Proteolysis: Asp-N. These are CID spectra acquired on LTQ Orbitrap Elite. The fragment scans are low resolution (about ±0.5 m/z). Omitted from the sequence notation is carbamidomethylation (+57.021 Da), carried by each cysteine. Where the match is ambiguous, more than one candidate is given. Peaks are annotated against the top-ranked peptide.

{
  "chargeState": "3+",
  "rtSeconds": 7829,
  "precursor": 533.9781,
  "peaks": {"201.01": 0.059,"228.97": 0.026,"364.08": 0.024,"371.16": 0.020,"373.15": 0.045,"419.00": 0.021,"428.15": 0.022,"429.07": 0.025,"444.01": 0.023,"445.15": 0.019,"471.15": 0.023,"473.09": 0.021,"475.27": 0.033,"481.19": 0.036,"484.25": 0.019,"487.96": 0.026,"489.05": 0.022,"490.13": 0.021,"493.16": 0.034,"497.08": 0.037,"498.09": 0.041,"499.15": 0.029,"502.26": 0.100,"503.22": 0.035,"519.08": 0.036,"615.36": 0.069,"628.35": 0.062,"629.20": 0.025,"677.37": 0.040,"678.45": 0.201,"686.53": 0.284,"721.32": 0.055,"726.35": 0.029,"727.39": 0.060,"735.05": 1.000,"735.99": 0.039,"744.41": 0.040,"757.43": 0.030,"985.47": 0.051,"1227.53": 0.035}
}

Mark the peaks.
735.05 is b13++ | 686.53 is y12++ | 678.45 is b12++ | 502.26 is y4 | 615.36 is y5 | 628.35 is b6 | 201.01 is a2 | 985.47 is b9 | 373.15 is y3 | 744.41 is y6 | 677.37 is y12-H2O++ | 1227.53 is b11 | 503.22 is y4 iso1 | 493.16 is b9++ | 228.97 is b2 | 629.20 is b6 iso1 | 364.08 is b7++ | 484.25 is y4-H2O

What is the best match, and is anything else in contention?
- DITKAVVEELEKIL (99%)

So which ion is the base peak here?
Assignment for m/z 735.05: b13++, i.e. the first 13 residues (DITKAVVEELEKI), charge 2+.

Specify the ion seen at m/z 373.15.
The peak at m/z 373.15 is assigned to y3, which represents the last 3 residues (KIL), charge 1+.